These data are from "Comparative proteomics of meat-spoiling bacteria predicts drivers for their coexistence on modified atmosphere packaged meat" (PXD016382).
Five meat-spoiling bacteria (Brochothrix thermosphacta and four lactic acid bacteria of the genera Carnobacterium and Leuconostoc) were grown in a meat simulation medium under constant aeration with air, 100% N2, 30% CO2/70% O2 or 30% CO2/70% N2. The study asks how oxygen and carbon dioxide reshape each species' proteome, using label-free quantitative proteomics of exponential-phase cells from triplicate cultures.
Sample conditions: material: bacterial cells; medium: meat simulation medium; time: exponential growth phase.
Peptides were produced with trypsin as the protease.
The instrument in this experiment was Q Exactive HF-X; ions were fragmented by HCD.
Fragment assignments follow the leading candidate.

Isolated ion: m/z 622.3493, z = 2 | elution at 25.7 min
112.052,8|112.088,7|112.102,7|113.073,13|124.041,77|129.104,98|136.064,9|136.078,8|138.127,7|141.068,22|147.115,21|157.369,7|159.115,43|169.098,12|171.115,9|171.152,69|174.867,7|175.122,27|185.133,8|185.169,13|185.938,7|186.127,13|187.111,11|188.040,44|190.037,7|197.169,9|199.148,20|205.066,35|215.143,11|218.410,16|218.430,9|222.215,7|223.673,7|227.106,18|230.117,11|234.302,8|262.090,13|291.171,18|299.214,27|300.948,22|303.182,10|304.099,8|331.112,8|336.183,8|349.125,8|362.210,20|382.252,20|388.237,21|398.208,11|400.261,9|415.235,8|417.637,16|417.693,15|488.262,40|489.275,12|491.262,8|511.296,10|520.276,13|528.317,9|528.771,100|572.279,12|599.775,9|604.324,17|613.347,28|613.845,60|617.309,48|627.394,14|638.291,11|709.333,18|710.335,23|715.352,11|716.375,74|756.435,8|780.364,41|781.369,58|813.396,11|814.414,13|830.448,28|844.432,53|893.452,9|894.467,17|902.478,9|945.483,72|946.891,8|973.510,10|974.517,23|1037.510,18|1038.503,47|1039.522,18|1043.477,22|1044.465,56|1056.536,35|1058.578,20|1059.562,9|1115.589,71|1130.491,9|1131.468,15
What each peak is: 175.122 y1, 303.182 y2, 488.262 y4, 617.309 y5, 716.375 y6, 844.432 y7, 945.483 y8, 1058.578 y9, 1115.589 y10, 186.127 b2, 299.214 b3, 400.261 b4, 528.317 b5, 627.394 b6, 756.435 b7, 169.098 b2-NH3, 382.252 b4-H2O, 511.296 b5-NH3, 613.347 precursor-H2O(2+), 613.845 precursor-NH3(2+), 112.088 immonium R-NH3
Suggested sequence: KGLTQVEANQR [confident, 99%]
Theoretical neutral mass: 1242.6680 Da
Error: +12.9 ppm
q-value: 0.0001
Species: Leuconostoc gasicomitatum
Neutral mass: 1242.684 Da
Order not fixed by the main ion series: A8-N9